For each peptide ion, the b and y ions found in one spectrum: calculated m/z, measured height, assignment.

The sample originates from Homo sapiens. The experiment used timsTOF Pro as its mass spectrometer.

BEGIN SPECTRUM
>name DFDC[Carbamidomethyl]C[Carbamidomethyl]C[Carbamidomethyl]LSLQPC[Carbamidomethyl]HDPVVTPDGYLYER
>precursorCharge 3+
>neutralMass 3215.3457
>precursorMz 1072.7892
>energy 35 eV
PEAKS
1408.711  439 [y12+]
1340.104  144 [y22++]
1113.521  523 [y9+]
1052.423  523 [b17++]
1012.473  621 [y8+]
1002.889  439 [b16++]
959.444  1000 [y16++]
904.828  576 [b14++]
858.221  356 [b6+]
800.394  803 [y6+]
704.859  720 [y12++]
END SPECTRUM

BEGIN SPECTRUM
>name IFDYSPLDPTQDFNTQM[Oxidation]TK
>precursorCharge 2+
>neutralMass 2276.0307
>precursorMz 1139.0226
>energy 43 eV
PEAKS
1653.743  183 [b14+]
1048.499  405 [b9+]
951.446  523 [b8+]
885.413  444 [y7+]
836.419  301 [b7+]
626.282  686 [b5+]
624.302  510 [y5+]
523.254  850 [y4+]
376.187  1000 [b3+]
248.160  608 [y2+]
END SPECTRUM

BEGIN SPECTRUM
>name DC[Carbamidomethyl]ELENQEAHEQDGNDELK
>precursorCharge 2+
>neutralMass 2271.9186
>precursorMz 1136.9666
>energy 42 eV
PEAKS
1255.555  234 [y11+]
1184.518  226 [y10+]
1018.378  496 [b8+]
675.331  1000 [y6+]
647.234  401 [b5+]
276.065  591 [b2+]
END SPECTRUM

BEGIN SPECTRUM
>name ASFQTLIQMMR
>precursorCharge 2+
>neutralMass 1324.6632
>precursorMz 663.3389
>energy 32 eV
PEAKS
1151.559  270 [b10+]
1020.533  550 [y8+]
761.419  1000 [b7+]
678.343  590 [y5+]
648.335  475 [b6+]
565.258  900 [y4+]
END SPECTRUM

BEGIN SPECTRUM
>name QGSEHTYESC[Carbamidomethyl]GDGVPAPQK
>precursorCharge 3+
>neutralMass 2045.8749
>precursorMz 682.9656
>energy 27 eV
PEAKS
1028.483  331 [y10+]
868.452  573 [y9+]
754.291  847 [b14++]
696.404  871 [y7+]
639.382  581 [y6+]
540.314  645 [y5+]
510.207  1000 [b9++]
443.261  831 [y4+]
END SPECTRUM

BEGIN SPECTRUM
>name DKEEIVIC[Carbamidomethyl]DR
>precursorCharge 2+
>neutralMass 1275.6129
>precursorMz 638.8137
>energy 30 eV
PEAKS
1102.509  280 [b9+]
1033.498  352 [y8+]
904.456  102 [y7+]
827.451  288 [b7+]
775.413  500 [y6+]
714.367  381 [b6+]
662.329  127 [y5+]
615.298  318 [b5+]
563.261  309 [y4+]
502.214  237 [b4+]
450.177  602 [y3+]
373.172  339 [b3+]
244.129  1000 [b2+]
END SPECTRUM

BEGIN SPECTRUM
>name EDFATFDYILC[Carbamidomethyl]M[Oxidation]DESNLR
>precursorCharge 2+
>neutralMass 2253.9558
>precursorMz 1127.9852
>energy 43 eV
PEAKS
1522.623  941 [b12+]
1429.645  246 [y11+]
1266.582  542 [y10+]
1215.557  542 [b10+]
1153.498  398 [y9+]
1102.473  483 [b9+]
1040.414  331 [y8+]
989.389  1000 [b8+]
880.383  347 [y7+]
826.325  288 [b7+]
733.348  839 [y6+]
711.298  169 [b6+]
618.321  619 [y5+]
564.230  483 [b5+]
489.278  203 [y4+]
463.182  932 [b4+]
402.246  907 [y3+]
392.145  652 [b3+]
245.077  441 [b2+]
END SPECTRUM